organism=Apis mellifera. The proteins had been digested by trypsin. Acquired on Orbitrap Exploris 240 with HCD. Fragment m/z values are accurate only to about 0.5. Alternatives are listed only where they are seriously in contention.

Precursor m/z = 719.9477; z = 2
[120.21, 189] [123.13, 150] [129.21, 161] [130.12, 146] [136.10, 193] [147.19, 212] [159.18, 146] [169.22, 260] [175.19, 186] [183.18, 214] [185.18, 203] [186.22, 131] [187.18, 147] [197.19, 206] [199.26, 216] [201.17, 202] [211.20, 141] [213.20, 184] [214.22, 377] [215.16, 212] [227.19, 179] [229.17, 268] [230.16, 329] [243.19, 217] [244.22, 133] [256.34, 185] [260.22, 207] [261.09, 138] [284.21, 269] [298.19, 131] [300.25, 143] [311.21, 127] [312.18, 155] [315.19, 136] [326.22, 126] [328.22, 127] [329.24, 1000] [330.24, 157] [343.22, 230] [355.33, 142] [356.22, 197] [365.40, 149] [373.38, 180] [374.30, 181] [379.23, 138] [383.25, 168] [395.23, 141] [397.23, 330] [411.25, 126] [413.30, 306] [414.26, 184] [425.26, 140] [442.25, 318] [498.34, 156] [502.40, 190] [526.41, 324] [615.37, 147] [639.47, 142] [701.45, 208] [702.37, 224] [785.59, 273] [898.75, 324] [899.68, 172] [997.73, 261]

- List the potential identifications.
  VNDIVLGILELLK
Match confidence: firm, 99%
Close rivals: nothing close

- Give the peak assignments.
  129.21  y1-H2O
147.19  y1
197.19  b2-NH3
214.22  b2
243.19  y2-NH3
260.22  y2
311.21  b3-H2O
312.18  b3-NH3
329.24  b3
355.33  y3-H2O
373.38  y3
425.26  b4-NH3
442.25  b4
502.40  y4
615.37  y5
785.59  y7
898.75  y8
899.68  y8 isotope
997.73  y9

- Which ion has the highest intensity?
  m/z 329.24 is due to b3, that is, the first 3 residues (VND), charge 1+.

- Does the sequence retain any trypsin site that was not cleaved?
  No site was missed.